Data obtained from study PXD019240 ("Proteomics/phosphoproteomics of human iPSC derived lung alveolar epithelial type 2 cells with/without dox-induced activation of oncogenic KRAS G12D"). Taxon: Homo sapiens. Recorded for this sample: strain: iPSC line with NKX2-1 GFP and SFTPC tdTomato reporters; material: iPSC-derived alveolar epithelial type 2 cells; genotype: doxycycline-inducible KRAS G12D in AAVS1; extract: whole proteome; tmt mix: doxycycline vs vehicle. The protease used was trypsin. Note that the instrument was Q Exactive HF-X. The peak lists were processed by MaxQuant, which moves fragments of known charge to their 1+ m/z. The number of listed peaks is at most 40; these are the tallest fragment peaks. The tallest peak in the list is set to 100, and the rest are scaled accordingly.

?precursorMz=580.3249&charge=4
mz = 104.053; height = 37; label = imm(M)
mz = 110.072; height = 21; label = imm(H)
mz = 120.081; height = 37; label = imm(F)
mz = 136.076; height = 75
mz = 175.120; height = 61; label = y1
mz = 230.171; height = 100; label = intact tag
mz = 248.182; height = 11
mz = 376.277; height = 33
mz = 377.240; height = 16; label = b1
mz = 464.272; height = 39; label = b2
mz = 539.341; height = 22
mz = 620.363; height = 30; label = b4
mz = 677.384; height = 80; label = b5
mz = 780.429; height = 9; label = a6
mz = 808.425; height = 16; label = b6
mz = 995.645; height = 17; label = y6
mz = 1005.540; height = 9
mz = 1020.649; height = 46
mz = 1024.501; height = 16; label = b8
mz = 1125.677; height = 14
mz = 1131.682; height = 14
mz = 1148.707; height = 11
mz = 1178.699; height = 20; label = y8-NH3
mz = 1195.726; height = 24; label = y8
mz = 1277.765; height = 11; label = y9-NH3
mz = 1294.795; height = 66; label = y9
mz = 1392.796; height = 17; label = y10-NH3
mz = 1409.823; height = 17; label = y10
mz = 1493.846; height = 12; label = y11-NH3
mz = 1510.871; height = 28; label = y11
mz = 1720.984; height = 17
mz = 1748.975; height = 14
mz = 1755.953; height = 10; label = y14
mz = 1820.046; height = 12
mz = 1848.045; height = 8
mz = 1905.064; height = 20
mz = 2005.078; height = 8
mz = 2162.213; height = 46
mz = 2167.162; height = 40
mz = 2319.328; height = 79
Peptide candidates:
  (tmt)-FSVGGMTDVAEIK(tmt)GHRR [confident, 99%]
Mods: a TMT 6/10/11-plex tag on the N-terminus and a TMT 6/10/11-plex tag on K13; Precursor error: -1.1 ppm; Intensity explained: 59%; From protein: Lon protease homolog, mitochondrial (LONP1, P36776); Taxon: Homo sapiens; Observed mass: 2317.270 Da; Order not shown by the fragments: A10-E11, I12-R16